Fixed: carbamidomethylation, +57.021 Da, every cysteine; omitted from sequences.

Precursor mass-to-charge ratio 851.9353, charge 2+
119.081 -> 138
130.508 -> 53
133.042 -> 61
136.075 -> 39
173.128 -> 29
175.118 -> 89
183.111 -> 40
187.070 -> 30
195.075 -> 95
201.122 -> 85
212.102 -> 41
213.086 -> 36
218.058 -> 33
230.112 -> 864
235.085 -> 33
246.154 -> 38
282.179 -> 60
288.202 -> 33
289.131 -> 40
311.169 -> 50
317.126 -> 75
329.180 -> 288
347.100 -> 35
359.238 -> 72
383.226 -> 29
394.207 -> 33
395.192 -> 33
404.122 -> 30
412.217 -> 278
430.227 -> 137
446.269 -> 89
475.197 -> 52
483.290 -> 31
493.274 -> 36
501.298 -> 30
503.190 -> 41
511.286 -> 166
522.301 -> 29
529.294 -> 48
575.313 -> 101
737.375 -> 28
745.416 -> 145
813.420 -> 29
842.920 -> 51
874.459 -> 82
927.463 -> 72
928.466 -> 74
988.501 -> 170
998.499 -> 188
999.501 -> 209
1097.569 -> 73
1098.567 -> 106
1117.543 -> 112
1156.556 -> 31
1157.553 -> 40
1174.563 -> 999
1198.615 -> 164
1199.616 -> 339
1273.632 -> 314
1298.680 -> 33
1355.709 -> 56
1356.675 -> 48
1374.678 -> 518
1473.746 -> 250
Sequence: TQVTVGENEGIESALR
Probability correct: 99%
Competing matches: -
Mods: none | Bonds covered: 13 of 15 | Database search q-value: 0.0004 | Neutral mass: 1701.856 Da | Order not shown by the fragments: T1-Q2, G10-I11
Explained peaks: y1 = 175.12; y2 = 288.20; y3 = 359.24; y4 = 446.27; y5 = 575.31; y7 = 745.42; y8 = 874.46; y9 = 988.50; y10 = 1117.54; y11 = 1174.56; y12 = 1273.63; y13 = 1374.68; y14 = 1473.75; y14^2 = 737.38; b2 = 230.11; b3 = 329.18; b4 = 430.23; b5 = 529.29; y11-H2O = 1156.56; y13-H2O = 1356.68; b2-H2O = 212.10; b2-NH3 = 213.09; b3-H2O = 311.17; b4-H2O = 412.22; b5-H2O = 511.29; a5 = 501.30; precursor-H2O^2 = 842.92; internal VT-CO = 173.13; internal VT-H2O = 183.11; internal GE = 187.07; internal VT = 201.12; y11-H2O isotope = 1157.55

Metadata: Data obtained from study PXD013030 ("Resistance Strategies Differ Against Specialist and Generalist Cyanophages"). Experimental condition: organism: Synechococcus; treatment: cyanophage infection. Proteolytic enzyme: trypsin. Fragmentation by HCD; spectra measured on Q Exactive.